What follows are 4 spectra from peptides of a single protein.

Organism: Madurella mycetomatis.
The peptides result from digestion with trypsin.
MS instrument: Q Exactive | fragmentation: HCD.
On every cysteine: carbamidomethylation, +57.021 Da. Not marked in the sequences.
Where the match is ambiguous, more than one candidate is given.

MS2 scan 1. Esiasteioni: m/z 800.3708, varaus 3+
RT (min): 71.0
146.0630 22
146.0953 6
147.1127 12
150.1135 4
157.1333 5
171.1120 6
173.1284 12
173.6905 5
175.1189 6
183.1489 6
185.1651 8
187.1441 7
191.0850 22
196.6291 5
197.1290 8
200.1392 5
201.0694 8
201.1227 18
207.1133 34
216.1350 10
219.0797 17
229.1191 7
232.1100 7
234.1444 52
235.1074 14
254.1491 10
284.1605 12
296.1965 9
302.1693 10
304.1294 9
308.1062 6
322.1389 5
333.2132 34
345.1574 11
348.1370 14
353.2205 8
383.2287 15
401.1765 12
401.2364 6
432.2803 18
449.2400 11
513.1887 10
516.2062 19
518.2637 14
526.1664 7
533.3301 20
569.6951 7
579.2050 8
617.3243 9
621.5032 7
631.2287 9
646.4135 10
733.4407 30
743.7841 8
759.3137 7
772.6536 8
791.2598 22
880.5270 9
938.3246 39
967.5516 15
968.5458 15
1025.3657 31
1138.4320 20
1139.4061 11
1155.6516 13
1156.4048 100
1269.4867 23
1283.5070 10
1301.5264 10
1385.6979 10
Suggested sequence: MSFCDDREDIYSFSLTVVSK, almost certain, 99%
Fragment assignments:
m/z 147.1127: y1+
m/z 173.1284: int. SL-CO
m/z 191.0850: a2+
m/z 201.0694: b2-H2O+
m/z 201.1227: int. SL
m/z 207.1133: int. SF-CO
m/z 216.1350: y2-H2O+
m/z 219.0797: b2+
m/z 229.1191: int. DI
m/z 234.1444: y2+
m/z 235.1074: int. SF
m/z 284.1605: int. SLT-H2O
m/z 302.1693: int. SLT
m/z 304.1294: int. SFS-H2O
m/z 308.1062: int. FC
m/z 322.1389: int. SFS
m/z 333.2132: y3+
m/z 348.1370: b3-H2O+
m/z 401.1765: int. DRE
m/z 401.2364: int. SLTV
m/z 432.2803: y4+
m/z 449.2400: int. FSLT
m/z 516.2062: int. DDRE
m/z 533.3301: y5+
m/z 569.6951: b9-H2O++
m/z 646.4135: y6+
m/z 733.4407: y7+
m/z 967.5516: y9+
m/z 1156.4048: b9+
m/z 1269.4867: b10+

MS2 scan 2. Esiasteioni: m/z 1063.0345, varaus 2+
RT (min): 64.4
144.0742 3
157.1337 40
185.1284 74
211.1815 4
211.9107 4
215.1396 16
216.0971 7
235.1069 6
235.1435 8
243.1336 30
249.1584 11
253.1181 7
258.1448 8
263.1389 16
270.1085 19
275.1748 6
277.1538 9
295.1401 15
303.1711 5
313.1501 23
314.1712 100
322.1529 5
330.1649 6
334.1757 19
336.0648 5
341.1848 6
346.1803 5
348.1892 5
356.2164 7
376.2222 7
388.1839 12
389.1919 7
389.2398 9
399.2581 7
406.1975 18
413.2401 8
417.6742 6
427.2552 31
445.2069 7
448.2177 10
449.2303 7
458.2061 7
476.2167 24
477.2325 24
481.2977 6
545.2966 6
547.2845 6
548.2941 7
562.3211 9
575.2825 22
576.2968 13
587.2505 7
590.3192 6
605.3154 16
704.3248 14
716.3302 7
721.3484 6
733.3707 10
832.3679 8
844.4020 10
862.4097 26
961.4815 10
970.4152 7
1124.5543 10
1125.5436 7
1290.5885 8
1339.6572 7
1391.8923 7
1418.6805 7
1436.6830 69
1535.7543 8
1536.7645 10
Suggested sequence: AIEIYVPSQYVEQSELEK, almost certain, 99%
Fragment assignments:
m/z 157.1337: a2+
m/z 185.1284: b2+
m/z 215.1396: int. IE-CO
m/z 216.0971: int. SQ
m/z 235.1435: int. YV-CO
m/z 243.1336: int. IE
m/z 249.1584: int. IY-CO
m/z 258.1448: y2-H2O+
m/z 263.1389: int. YV
m/z 277.1538: int. IY
m/z 295.1401: int. PSQ-H2O
m/z 313.1501: int. PSQ
m/z 314.1712: b3+
m/z 330.1649: int. SEL
m/z 356.2164: int. IEI
m/z 376.2222: int. IYV
m/z 388.1839: int. EIY-H2O
m/z 389.2398: y3+
m/z 399.2581: a4+
m/z 406.1975: int. EIY
m/z 427.2552: b4+
m/z 476.2167: int. PSQY
m/z 562.3211: a5+
m/z 575.2825: int. PSQYV
m/z 590.3192: b5+
m/z 605.3154: y5+
m/z 704.3248: int. PSQYVE
m/z 733.3707: y6+
m/z 844.4020: y7-H2O+
m/z 862.4097: y7+
m/z 961.4815: y8+
m/z 1124.5543: y9+
m/z 1339.6572: y11+
m/z 1418.6805: y12-H2O+
m/z 1436.6830: y12+
m/z 1535.7543: y13+
m/z 1536.7645: y13+ isotope

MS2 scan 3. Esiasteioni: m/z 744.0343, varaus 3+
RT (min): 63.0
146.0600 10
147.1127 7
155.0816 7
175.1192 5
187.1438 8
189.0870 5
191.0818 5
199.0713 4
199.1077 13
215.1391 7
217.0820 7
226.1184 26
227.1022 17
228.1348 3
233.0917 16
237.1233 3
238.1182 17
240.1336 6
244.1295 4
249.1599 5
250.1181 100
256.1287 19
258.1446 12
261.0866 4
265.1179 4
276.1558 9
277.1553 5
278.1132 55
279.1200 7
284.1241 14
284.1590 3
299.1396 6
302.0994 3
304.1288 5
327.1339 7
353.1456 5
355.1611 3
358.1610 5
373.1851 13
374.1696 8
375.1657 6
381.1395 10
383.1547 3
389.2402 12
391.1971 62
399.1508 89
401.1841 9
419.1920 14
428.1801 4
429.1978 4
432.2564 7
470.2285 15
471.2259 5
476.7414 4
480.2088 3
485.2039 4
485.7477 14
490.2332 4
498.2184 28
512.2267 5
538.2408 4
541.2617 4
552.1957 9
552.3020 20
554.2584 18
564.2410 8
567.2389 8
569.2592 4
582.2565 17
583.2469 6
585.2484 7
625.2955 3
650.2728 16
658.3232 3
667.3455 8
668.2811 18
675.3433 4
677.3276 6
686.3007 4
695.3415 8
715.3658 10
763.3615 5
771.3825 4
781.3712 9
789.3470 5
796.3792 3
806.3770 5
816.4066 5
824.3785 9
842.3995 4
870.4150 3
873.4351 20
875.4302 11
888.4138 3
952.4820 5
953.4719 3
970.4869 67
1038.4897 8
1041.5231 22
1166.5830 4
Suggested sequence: NYIPEGDVSTIAPGTYYLEK, almost certain, 99%
Fragment assignments:
m/z 147.1127: y1+
m/z 155.0816: int. PG
m/z 187.1438: int. TI-CO
m/z 189.0870: int. ST
m/z 199.1077: int. PE-CO
m/z 215.1391: int. TI
m/z 226.1184: int. APG
m/z 227.1022: int. PE
m/z 237.1233: int. TY-CO
m/z 238.1182: int. PGT-H2O
m/z 249.1599: int. YI-CO
m/z 250.1181: a2+
m/z 256.1287: int. PGT
m/z 258.1446: y2-H2O+
m/z 261.0866: b2-NH3+
m/z 265.1179: int. TY
m/z 276.1558: y2+
m/z 277.1553: int. YI
m/z 278.1132: b2+
m/z 284.1241: int. PEG
m/z 299.1396: int. YY-CO
m/z 302.0994: int. EGD
m/z 327.1339: int. YY
m/z 373.1851: b3-H2O+
m/z 374.1696: b3-NH3+
m/z 389.2402: y3+
m/z 391.1971: b3+
m/z 399.1508: int. PEGD
m/z 419.1920: int. PGTY
m/z 428.1801: int. TYY
m/z 471.2259: b4-NH3+
m/z 476.7414: y8-H2O++
m/z 485.2039: int. GTYY
m/z 485.7477: y8++
m/z 498.2184: int. PEGDV
m/z 541.2617: int. TYYL
m/z 552.3020: y4+
m/z 569.2592: int. YYLE
m/z 582.2565: int. PGTYY
m/z 585.2484: int. PEGDVS
m/z 695.3415: int. PGTYYL
m/z 715.3658: y5+
m/z 789.3470: b7+
m/z 816.4066: y6+
m/z 873.4351: y7+
m/z 888.4138: b8+
m/z 952.4820: y8-H2O+
m/z 970.4869: y8+
m/z 1041.5231: y9+

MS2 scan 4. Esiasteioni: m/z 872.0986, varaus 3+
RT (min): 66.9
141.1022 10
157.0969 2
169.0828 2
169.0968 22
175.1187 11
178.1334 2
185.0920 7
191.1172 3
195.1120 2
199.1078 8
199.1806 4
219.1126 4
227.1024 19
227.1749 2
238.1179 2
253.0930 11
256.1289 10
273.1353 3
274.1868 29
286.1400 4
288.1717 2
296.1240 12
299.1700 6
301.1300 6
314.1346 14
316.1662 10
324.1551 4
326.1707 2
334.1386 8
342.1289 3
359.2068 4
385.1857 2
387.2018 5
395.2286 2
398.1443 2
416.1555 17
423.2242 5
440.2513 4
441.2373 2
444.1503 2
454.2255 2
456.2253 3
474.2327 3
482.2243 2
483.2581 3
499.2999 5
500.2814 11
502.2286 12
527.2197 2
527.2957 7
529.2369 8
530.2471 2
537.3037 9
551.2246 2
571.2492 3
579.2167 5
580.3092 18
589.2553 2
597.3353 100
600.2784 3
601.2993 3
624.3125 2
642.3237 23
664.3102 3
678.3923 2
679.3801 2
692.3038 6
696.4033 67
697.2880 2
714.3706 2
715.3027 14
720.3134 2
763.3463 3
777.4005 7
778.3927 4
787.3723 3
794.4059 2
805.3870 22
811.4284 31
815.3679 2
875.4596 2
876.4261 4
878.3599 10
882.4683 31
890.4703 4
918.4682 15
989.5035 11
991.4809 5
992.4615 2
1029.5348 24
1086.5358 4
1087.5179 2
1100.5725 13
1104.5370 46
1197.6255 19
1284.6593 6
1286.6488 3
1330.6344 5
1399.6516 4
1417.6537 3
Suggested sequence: LLYHDYLADPESPAFADVPPEVR, almost certain, 99%
Fragment assignments:
m/z 141.1022: int. PA-CO
m/z 157.0969: int. SP-CO
m/z 169.0968: int. PA
m/z 175.1187: y1+
m/z 185.0920: int. SP
m/z 191.1172: int. AF-CO
m/z 195.1120: int. PP
m/z 199.1078: int. PE-CO
m/z 199.1806: a2+
m/z 219.1126: int. AF
m/z 227.1024: int. PE
m/z 227.1749: b2+
m/z 238.1179: int. SPA-H2O
m/z 253.0930: int. HD
m/z 256.1289: int. SPA
m/z 273.1353: int. YH-CO
m/z 274.1868: y2+
m/z 286.1400: int. ADV
m/z 296.1240: int. PES-H2O
m/z 299.1700: y5++
m/z 301.1300: int. YH
m/z 314.1346: int. PES
m/z 316.1662: int. PAF
m/z 324.1551: int. PPE
m/z 326.1707: int. PEV
m/z 334.1386: int. FAD
m/z 342.1289: int. DPE
m/z 387.2018: int. PAFA
m/z 416.1555: int. YHD
m/z 423.2242: int. VPPE
m/z 482.2243: int. PESPA
m/z 483.2581: y4-NH3+
m/z 499.2999: a4+
m/z 500.2814: y4+
m/z 502.2286: int. PAFAD
m/z 527.2957: b4+
m/z 529.2369: int. LYHD
m/z 579.2167: int. YHDY
m/z 580.3092: y5-NH3+
m/z 597.3353: y5+
m/z 601.2993: b10++
m/z 624.3125: b5-H2O+
m/z 642.3237: b5+
m/z 678.3923: y6-H2O+
m/z 679.3801: y6-NH3+
m/z 696.4033: y6+
m/z 787.3723: b6-H2O+
m/z 794.4059: y7-NH3+
m/z 805.3870: b6+
m/z 811.4284: y7+
m/z 882.4683: y8+
m/z 890.4703: a7+
m/z 918.4682: b7+
m/z 989.5035: b8+
m/z 1029.5348: y9+
m/z 1100.5725: y10+
m/z 1104.5370: b9+
m/z 1197.6255: y11+
m/z 1284.6593: y12+
m/z 1330.6344: b11+
m/z 1399.6516: b12-H2O+
m/z 1417.6537: b12+

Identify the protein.
Hydroxymethylglutaryl-CoA synthase (MMYC01_206397, A0A175W068).

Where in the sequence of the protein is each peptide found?
AIEIYVPSQYVEQSELEK (12-29), MSFCDDREDIYSFSLTVVSK (47-66), LLYHDYLADPESPAFADVPPEVR (279-301), NYIPEGDVSTIAPGTYYLEK (430-449).

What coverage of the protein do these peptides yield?
Out of 462 residues, 81; that is 18%.